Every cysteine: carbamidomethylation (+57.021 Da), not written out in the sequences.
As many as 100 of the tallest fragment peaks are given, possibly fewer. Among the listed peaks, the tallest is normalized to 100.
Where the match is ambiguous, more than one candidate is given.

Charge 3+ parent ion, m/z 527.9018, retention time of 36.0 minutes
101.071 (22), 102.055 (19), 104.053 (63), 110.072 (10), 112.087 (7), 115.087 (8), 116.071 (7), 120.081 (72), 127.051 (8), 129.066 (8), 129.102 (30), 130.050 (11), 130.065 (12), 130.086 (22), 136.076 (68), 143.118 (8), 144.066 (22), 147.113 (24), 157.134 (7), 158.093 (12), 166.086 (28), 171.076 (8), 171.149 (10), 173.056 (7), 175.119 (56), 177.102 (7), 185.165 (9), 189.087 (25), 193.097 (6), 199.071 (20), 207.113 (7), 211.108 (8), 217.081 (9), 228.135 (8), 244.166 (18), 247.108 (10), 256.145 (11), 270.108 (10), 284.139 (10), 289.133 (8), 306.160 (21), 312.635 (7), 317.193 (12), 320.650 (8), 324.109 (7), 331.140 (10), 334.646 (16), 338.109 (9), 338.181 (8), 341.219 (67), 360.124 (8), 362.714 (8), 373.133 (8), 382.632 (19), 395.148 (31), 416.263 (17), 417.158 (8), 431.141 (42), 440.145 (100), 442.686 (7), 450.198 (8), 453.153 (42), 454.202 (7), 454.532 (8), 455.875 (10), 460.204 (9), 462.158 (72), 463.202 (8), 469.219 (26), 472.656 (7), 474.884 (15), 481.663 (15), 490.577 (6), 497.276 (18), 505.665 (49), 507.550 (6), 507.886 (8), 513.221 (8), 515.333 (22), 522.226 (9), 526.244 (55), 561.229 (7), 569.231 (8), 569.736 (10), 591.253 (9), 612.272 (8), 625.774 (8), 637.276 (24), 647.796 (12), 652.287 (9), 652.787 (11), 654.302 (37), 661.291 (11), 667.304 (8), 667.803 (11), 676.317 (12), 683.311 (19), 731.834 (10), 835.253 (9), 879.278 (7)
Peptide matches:
- DTALQFTEQGYMR plus a sodium ion in place of a proton (+21.982 Da), site not determined | probable
From protein: Complement C4 (LOC106573398, A0ABM3EVL7)
Location: 1032-1044
Observed mass: 1580.684 Da
What each peak is: Q immonium = 101.071 | M immonium = 104.053 | R-NH3 immonium = 112.087 | F immonium = 120.081 | Y immonium = 136.076 | y1-NH3 = 158.093 | y1 = 175.119 | a2 = 189.087 | b2-H2O = 199.071 | b2 = 217.081 | b3-H2O = 270.108 | y2-NH3 = 289.133 | y2 = 306.160 | y11^3 = 455.875 | y3 = 469.219 | prec-NH3^3 = 522.226 | y4 = 526.244 | y9^2 = 591.253 | y5-NH3 = 637.276 | y10^2 = 647.796 | y5 = 654.302 | y11^2 = 683.311

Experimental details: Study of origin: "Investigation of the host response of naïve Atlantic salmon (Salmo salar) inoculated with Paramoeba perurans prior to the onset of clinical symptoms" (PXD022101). Taxonomy: Salmo salar. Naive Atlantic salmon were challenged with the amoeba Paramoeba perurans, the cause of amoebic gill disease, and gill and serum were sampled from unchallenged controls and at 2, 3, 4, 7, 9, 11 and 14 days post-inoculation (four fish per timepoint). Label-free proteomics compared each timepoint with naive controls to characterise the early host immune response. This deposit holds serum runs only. Sample conditions: material: blood serum. Cleaved with trypsin. The instrument was Q Exactive, and the fragmentation method was HCD.